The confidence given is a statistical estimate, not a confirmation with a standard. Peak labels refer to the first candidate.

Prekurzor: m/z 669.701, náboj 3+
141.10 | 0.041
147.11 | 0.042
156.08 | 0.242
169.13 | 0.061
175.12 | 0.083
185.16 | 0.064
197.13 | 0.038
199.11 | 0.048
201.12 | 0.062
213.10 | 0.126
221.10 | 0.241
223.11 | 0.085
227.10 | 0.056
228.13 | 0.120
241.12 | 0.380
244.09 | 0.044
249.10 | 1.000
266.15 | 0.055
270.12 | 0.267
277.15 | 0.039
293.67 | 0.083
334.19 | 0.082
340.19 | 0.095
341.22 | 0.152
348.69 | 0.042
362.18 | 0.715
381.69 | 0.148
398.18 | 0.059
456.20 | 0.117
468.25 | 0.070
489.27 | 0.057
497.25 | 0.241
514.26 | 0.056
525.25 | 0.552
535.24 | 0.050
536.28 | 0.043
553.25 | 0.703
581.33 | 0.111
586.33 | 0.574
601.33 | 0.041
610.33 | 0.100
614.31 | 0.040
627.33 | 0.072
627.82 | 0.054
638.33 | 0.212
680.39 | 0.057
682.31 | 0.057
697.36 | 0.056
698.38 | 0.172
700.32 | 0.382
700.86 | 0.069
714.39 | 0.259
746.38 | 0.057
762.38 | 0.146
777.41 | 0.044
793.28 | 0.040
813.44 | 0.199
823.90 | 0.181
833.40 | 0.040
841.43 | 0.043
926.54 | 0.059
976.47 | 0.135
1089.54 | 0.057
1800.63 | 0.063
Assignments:
mz,ion
147.11,y1 +K
197.13,b2 +VP
468.25,b5 +PSS
581.33,b6 +L
680.39,b7 +V
169.13,a2
Best hit: VPPSSLVQERSFFVRMK
Confidence: fairly confident
Close rivals: none
Modifications: none; Molecular formula: C91H147N25O24S; Share of listed intensity explained: 4%; Cleavages seen: 5 of 16; From protein: Neuronal PAS domain-containing protein 1 (NPAS1, Q99742); Taxon: Homo sapiens

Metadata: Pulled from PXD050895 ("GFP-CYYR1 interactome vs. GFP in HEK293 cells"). The origin of the sample is Homo sapiens. The study asks which proteins interact with the previously uncharacterised protein CYYR1. HEK293 cells were transfected with GFP-CYYR1 or GFP alone, and lysates were purified on GFP-Trap resin and compared by label-free quantitative proteomics, with five biological replicates per condition. Conditions of this sample: strain: HEK293; material: cell lysate; extract: GFP-Trap affinity pull-down. The digesting enzyme was trypsin. Mass spectrometer Q Exactive HF-X, fragmentation HCD.